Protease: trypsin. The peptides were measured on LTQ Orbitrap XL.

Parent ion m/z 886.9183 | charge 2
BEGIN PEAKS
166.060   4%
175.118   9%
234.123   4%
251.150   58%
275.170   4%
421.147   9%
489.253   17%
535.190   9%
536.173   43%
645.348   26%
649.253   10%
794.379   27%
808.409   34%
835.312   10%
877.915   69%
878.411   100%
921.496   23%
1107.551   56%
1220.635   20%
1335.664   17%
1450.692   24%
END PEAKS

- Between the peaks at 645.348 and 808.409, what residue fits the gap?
  Gap of 163.061 observed, consistent with residue mass 163.063 for tyrosine (Y).

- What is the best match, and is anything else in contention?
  {"QGHDDLGEIYGVQWR": 0.99}

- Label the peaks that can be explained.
  y1	175.12
b4-NH3	421.15
y3	489.25
b5-H2O	535.19
b5-NH3	536.17
y5	645.35
b6-NH3	649.25
y13^2	794.38
y6	808.41
b8-NH3	835.31
p-H2O^2	877.92
p-NH3^2	878.41
y7	921.50
y9	1107.55
y10	1220.64
y11	1335.66
y12	1450.69